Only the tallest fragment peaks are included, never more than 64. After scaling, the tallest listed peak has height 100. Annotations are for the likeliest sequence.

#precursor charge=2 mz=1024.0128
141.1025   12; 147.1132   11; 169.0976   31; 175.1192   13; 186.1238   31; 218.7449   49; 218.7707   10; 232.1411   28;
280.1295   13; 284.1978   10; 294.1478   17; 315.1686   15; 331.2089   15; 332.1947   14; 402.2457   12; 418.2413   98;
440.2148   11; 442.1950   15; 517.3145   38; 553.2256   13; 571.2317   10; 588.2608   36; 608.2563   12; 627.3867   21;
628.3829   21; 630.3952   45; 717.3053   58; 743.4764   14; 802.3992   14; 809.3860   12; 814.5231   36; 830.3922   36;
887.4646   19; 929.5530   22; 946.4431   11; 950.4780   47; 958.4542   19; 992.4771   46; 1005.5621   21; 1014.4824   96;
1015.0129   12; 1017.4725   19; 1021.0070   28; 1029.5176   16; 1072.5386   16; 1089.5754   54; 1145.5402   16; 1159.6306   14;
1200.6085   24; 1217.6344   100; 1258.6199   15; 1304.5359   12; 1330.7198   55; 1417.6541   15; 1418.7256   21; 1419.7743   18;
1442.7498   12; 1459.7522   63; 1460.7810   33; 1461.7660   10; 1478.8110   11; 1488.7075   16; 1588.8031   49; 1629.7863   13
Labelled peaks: y11 = 1217.6344 | y4 = 418.2413 | y13 = 1459.7522 | b6 = 717.3053 | y12 = 1330.7198 | y10 = 1089.5754 | y14 = 1588.8031 | y6 = 630.3952 | y5 = 517.3145 | b7 = 830.3922 | y8 = 814.5231 | b5 = 588.2608 | y2 = 232.1411 | y11-NH3 = 1200.6085 | y9 = 929.5530 | y15++ = 887.4646 | b8 = 958.4542 | y10-NH3 = 1072.5386 | b4-NH3 = 442.1950 | int EK[Carbamidomethyl] = 315.1686 | y3 = 331.2089 | y7 = 743.4764 | a7 = 802.3992 | b14 = 1629.7863 | y1 = 175.1192 | b11 = 1304.5359 | p-H2O++ = 1015.0129 | y13-NH3 = 1442.7498 | b10-H2O++ = 608.2563 | b5-NH3 = 571.2317
Match: SGEK[Carbamidomethyl]EEIQC[Carbamidomethyl]DALLVSVGR
Probability: 75%
Observed mass: 2046.011 Da

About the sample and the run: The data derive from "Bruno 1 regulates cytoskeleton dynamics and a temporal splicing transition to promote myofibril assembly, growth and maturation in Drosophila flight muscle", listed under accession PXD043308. Sample origin: Drosophila melanogaster. Recorded for this sample: material: flight muscle. Enzyme used for proteolysis: trypsin. Which instrument and fragmentation? Q Exactive HF and HCD.